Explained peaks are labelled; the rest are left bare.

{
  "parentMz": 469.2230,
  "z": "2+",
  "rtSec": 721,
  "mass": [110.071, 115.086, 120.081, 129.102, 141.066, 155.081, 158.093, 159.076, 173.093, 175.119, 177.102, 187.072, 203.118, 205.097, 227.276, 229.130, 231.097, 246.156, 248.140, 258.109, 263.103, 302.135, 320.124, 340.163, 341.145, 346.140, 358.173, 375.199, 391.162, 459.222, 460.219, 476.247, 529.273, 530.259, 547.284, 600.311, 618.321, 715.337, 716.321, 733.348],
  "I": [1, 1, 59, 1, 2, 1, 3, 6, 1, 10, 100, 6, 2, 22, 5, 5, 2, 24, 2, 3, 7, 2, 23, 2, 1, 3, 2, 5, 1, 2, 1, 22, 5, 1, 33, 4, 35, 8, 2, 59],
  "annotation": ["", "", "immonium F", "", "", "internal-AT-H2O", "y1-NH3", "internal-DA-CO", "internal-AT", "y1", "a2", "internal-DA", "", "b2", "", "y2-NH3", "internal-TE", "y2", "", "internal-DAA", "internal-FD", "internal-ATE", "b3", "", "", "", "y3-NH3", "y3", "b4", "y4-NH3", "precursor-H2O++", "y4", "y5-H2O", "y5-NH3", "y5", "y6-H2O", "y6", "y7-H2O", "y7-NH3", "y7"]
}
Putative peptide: GFDAATEAR
ID confidence: 0.99
Modifications: none | Calculated monoisotopic mass: 936.4301 Da | Precursor mass error: +1.4 ppm | Intensity explained: 96% | Cleavages seen: 7 of 8 | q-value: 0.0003 | Neutral mass: 936.431 Da | Order not fixed by the main ion series: G1-F2

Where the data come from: Enzyme: trypsin. Precursor fragmentation: HCD.